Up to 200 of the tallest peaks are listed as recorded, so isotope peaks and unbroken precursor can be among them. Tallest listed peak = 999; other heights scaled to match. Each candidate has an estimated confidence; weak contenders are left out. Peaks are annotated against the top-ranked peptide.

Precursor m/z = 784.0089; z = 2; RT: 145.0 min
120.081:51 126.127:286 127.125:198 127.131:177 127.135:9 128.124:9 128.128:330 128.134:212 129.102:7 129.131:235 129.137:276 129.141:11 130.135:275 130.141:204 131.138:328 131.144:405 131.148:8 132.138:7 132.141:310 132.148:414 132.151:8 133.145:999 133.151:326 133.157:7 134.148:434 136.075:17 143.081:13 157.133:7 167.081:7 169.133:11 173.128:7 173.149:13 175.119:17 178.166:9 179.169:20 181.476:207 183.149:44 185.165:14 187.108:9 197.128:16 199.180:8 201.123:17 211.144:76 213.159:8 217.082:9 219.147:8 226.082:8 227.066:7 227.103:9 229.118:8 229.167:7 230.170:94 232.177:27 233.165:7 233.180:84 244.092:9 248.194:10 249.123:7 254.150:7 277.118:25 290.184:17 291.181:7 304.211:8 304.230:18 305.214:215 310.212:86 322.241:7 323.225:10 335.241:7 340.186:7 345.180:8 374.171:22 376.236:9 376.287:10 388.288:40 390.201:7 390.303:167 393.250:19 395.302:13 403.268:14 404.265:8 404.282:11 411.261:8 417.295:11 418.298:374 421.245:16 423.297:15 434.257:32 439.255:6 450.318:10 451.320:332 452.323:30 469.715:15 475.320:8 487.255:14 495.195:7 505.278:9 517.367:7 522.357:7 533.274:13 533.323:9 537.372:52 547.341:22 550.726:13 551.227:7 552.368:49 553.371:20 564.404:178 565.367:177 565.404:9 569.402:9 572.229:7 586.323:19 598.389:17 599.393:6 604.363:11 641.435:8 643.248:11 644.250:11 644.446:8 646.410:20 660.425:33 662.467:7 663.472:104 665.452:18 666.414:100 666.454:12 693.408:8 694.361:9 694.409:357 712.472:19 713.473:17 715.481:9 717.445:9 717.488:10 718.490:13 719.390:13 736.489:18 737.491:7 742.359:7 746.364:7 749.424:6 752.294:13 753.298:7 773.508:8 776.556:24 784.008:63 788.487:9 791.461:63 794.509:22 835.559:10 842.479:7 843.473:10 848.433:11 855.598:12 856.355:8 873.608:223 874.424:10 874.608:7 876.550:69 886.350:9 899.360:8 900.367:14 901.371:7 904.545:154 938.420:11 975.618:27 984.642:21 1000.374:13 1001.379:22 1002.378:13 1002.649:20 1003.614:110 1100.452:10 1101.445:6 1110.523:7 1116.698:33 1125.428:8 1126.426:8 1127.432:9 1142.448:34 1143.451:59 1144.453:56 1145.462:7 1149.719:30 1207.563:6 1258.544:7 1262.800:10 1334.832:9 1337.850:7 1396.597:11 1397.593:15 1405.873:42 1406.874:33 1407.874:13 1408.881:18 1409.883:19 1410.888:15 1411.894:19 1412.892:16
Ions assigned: y(1) +K[TMTpro] 451.32; y(2) +I 564.40; y(3) +V 663.47; y(4) +L 776.56; y(5) +P 873.61; y(6) +E 1002.65; y(7) +F 1149.72; b(1) +[TMTpro]-L 418.30; b(2) +F 565.37; b(3) +E 694.41; b(4) +P 791.46; b(5) +L 904.55; b(6) +V 1003.61; b(7) +I 1116.70; y(6)-H2O 984.64; a(1) 390.30; a(2) 537.37; a(3) 666.41; a(5) 876.55; a(6) 975.62; precursor^2+ 784.01; internal PL-CO 183.15; internal LV-CO 185.17; internal PL 211.14; internal LV 213.16; internal EP 227.10; internal FE-CO 249.12; internal FE 277.12; internal PLV 310.21; internal EPL 340.19; internal FEP 374.17; internal PLVI 423.30; internal EPLV 439.26; internal FEPL 487.26; F immonium 120.08; cleaved tag 305.21; tag reporter 126.13; tag reporter 127.13; tag reporter 127.13; tag reporter 127.14; tag reporter 128.12; tag reporter 128.13; tag reporter 128.13; tag reporter 129.13; tag reporter 129.14; tag reporter 129.14; tag reporter 130.14; tag reporter 130.14; tag reporter 131.14; tag reporter 131.14; tag reporter 131.15; tag reporter 132.14; tag reporter 132.14; tag reporter 132.15; tag reporter 132.15; tag reporter 133.15; tag reporter 133.15; tag reporter 133.16; tag reporter 134.15; y(1) 13C 452.32; y(2) 13C 565.40; y(5) 13C 874.61
Peptide: [TMTpro]-LFEPLVIK[TMTpro]
Chance of being right: 99%
Other contenders: -
Theoretical neutral mass: 1566.0042 Da
Precursor error: -0.6 ppm
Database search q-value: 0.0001

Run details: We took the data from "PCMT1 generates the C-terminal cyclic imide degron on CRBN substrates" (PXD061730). Species in the dataset: Homo sapiens and Mus musculus. The sample: run type: fraction series; material: hippocampus; tmt channels: wild type and Crbn knockout mice (4 each); fraction: 7. Proteins were cut into peptides with trypsin. Note that the data were acquired on Orbitrap Eclipse with HCD fragmentation.